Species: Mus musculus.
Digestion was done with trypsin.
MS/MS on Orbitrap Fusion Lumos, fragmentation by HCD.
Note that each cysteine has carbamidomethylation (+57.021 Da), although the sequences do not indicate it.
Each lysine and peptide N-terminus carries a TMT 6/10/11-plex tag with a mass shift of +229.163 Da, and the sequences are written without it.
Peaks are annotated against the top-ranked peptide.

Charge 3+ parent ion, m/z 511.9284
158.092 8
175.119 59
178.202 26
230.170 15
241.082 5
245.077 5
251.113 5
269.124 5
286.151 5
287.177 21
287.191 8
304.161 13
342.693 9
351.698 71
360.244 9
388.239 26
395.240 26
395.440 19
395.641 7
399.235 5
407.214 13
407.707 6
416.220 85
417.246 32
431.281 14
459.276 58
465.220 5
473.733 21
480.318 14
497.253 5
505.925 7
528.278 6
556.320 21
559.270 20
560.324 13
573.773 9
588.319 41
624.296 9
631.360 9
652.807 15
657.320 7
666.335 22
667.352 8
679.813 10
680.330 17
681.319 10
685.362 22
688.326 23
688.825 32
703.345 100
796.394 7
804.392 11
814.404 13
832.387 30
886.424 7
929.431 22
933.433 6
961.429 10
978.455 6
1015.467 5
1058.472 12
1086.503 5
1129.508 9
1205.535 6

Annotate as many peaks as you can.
[(175.119, "y1+ +R"), (304.161, "y2+ +E"), (417.246, "y3+ +L"), (287.177, "y4++ +R"), (351.698, "y5++ +E"), (416.220, "y6++ +E"), (473.733, "y7++ +D"), (573.773, "y9++ +AE"), (624.296, "y10++ +T"), (287.191, "b1+ +G"), (388.239, "b2+ +T"), (459.276, "b3+ +A"), (588.319, "b4+ +E"), (703.345, "b5+ +D"), (832.387, "b6+ +E"), (961.429, "b7+ +E"), (559.270, "b8++ +R"), (680.330, "b10++ +LE"), (158.092, "y1-NH3+"), (286.151, "y2-H2O+"), (399.235, "y3-H2O+"), (556.320, "y4-NH3+"), (685.362, "y5-NH3+"), (342.693, "y5-H2O++"), (814.404, "y6-NH3+"), (407.214, "y6-H2O++"), (407.707, "y6-NH3++"), (929.431, "y7-NH3+"), (465.220, "y7-NH3++"), (1058.472, "y8-NH3+"), (1129.508, "y9-NH3+"), (360.244, "a2+"), (431.281, "a3+"), (560.324, "a4+"), (804.392, "a6+"), (933.433, "a7+"), (505.925, "p-H2O+++"), (245.077, "internal-ED"), (528.278, "internal-EERL"), (230.170, "whole tag")]

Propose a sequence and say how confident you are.
GTAEDEERLER
Match probability: 99%
Not ruled out: none found

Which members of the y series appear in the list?
y1, y2, y3, y4, y5, y6, y7, y9 and y10.

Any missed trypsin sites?
Count: 1. Location: after R8.

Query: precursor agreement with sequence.
Since the calculated m/z is 511.9284, the error works out to 0.0 ppm.

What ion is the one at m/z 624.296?
Identity of m/z 624.296: y10++ - the last 10 residues (TAEDEERLER), charge 2+.